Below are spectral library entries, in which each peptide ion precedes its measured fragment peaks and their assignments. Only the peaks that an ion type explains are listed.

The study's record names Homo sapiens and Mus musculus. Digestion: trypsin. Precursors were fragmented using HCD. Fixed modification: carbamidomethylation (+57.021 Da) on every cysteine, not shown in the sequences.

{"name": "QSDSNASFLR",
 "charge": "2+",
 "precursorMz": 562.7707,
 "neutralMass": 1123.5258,
 "msms": {"120.081": [6, "F immonium"],"175.118": [25, "y1"],"188.104": [8, "a2"],"198.088": [10, "b2-H2O"],"199.071": [11, "b2-NH3"],"216.098": [8, "b2"],"270.193": [5, "y2-H2O"],"271.176": [5, "y2-NH3"],"288.204": [9, "y2"],"313.115": [5, "b3-H2O"],"314.098": [7, "b3-NH3"],"401.130": [4, "b4-NH3"],"435.271": [17, "y3"],"522.304": [34, "y4"],"553.764": [100, "precursor-H2O(2+)"],"586.212": [4, "b6-NH3"],"593.340": [35, "y5"],"707.382": [23, "y6"],"777.395": [7, "y7-NH3"],"794.417": [30, "y7"],"909.441": [35, "y8"],"996.474": [25, "y9"]}}
P(correct): 99%

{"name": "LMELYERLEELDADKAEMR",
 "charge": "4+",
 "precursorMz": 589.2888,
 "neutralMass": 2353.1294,
 "msms": {"136.076": [24, "Y immonium"],"175.118": [15, "y1"],"215.139": [33, "int EL-CO"],"217.137": [100, "a2"],"233.095": [18, "int ME-CO"],"243.134": [11, "int EL"],"245.132": [25, "b2"],"261.090": [23, "int ME"],"306.160": [33, "y2"],"317.671": [19, "y5(2+)"],"374.172": [13, "b3"],"375.181": [12, "y6(2+)"],"410.702": [27, "y7(2+)"],"435.201": [11, "y3"],"468.214": [14, "y8(2+)"],"506.238": [40, "y4"],"524.756": [11, "y9(2+)"],"623.297": [21, "y15(3+)"],"634.332": [24, "y5"],"660.995": [47, "y16(3+)"],"704.009": [90, "y17(3+)"],"747.689": [45, "y18(3+)"],"820.398": [30, "y7"],"852.915": [12, "y14(2+)"],"934.448": [55, "y15(2+)"],"935.435": [52, "y8"],"990.989": [31, "y16(2+)"],"1048.501": [15, "y9"],"1055.512": [10, "y17(2+)"]}}
P(correct): 99%